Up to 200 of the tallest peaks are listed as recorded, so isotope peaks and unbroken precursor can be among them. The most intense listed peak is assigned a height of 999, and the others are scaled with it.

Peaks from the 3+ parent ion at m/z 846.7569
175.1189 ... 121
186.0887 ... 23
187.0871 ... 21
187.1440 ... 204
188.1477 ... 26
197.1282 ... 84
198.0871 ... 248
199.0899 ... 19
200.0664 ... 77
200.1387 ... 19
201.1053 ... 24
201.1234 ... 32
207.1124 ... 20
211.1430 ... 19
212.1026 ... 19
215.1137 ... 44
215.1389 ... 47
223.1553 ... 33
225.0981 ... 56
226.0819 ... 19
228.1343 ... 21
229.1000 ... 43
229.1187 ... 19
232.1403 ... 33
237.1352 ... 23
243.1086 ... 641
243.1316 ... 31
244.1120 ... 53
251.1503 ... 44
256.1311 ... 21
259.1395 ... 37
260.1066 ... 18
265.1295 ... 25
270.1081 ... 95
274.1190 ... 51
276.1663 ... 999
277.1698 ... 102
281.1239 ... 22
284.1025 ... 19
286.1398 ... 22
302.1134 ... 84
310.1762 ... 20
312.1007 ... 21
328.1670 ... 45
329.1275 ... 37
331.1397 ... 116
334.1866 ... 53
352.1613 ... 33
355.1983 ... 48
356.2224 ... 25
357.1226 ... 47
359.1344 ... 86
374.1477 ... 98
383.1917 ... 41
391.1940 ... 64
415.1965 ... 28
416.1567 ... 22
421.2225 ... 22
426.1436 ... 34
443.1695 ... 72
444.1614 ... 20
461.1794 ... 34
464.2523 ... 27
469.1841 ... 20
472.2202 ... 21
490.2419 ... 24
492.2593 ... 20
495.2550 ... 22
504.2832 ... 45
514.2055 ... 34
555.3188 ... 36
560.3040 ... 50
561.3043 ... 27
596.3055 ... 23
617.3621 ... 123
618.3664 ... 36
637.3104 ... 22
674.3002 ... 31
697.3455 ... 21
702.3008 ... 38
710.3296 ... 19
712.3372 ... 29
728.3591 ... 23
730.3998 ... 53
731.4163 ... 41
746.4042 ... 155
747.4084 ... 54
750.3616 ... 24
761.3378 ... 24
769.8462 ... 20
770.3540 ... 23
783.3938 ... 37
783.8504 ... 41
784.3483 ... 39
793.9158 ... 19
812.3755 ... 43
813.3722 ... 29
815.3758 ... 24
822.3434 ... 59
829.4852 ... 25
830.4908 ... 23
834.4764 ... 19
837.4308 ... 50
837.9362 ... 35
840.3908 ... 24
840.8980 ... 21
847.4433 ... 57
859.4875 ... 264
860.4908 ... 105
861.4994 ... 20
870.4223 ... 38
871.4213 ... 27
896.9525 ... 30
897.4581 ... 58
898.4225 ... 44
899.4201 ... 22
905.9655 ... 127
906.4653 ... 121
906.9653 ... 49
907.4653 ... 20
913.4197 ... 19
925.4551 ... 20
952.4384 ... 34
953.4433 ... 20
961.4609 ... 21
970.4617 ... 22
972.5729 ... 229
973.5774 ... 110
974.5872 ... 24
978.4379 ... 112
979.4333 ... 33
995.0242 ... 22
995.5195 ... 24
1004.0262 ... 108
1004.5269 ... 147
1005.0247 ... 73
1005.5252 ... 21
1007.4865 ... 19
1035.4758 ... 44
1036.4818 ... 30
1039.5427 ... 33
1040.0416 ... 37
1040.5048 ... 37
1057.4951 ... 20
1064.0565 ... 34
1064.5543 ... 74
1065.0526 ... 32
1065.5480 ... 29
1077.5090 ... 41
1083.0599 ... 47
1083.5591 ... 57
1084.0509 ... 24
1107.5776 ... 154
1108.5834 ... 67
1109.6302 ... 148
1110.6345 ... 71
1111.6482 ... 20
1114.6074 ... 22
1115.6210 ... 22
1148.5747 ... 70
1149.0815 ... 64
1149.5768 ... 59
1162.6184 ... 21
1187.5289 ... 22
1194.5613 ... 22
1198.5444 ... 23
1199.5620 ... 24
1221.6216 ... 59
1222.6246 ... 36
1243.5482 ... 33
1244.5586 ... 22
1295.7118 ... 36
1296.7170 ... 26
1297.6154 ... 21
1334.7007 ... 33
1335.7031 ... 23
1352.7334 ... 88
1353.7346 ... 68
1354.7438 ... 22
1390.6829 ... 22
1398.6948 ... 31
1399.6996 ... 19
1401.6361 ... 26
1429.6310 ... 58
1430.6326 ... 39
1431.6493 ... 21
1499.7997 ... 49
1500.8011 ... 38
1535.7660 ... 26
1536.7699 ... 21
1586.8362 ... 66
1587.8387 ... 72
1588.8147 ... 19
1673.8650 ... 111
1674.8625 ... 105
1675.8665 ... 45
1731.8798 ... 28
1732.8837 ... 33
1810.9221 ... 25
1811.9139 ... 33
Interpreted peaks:
175.1189	y1+
276.1663	y2+
391.1940	y3+
617.3621	y5+
746.4042	y6+
859.4875	y7+
972.5729	y8+
1109.6302	y9+
555.3188	y9++
1295.7118	y10+
1352.7334	y11+
1499.7997	y12+
1586.8362	y13+
793.9158	y13++
1673.8650	y14+
837.4308	y14++
1810.9221	y15+
905.9655	y15++
1004.0262	y17++
1039.5427	y18++
1083.0599	y19++
1148.5747	y20++
243.1086	b2+
374.1477	b3+
461.1794	b4+
952.4384	b9+
1243.5482	b12+
1429.6310	b13+
783.8504	b14++
840.3908	b15++
961.4609	b17++
259.1395	y2-NH3+
896.9525	y15-H2O++
897.4581	y15-NH3++
995.0242	y17-H2O++
225.0981	b2-H2O+
226.0819	b2-NH3+
357.1226	b3-NH3+
443.1695	b4-H2O+
514.2055	b5-H2O+
710.3296	b7-H2O+
215.1137	a2+
1401.6361	a13+
197.1282	internal PV
201.1234	internal LD-CO
215.1389	internal IE-CO
223.1553	internal HL-CO
229.1187	internal LD
237.1352	internal VH
243.1316	internal IE
251.1503	internal HL
256.1311	internal SAP
260.1066	internal QM
334.1866	internal PVH
355.1983	internal SAPV
421.2225	internal PVHS
244.1120	b2+ 13C
277.1698	y2+ 13C
618.3664	y5+ 13C
747.4084	y6+ 13C
784.3483	b14++ 13C
837.9362	y14++ 13C
840.8980	b15++ 13C
860.4908	y7+ 13C
861.4994	y7+ 13C2
906.4653	y15++ 13C
906.9653	y15++ 13C2
907.4653	y15++ 13C3
953.4433	b9+ 13C
973.5774	y8+ 13C
974.5872	y8+ 13C2
995.5195	y17-H2O++ 13C
1004.5269	y17++ 13C
1005.0247	y17++ 13C2
1005.5252	y17++ 13C3
1040.0416	y18++ 13C
1083.5591	y19++ 13C
1110.6345	y9+ 13C
1149.0815	y20++ 13C
1149.5768	y20++ 13C2
1244.5586	b12+ 13C
1296.7170	y10+ 13C
1353.7346	y11+ 13C
1354.7438	y11+ 13C2
1430.6326	b13+ 13C
1500.8011	y12+ 13C
1587.8387	y13+ 13C
1674.8625	y14+ 13C
1675.8665	y14+ 13C2
1811.9139	y15+ 13C
Peptide call: [+57.0215]-GQMSAPVHSSFGWHLIELLDTR
Chance of being right: 70%
Observed mass: 2537.249 Da

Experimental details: Taxon: Escherichia coli. Proteins were proteolysed with trypsin. Fragmentation was carried out by HCD, with Q Exactive as the instrument.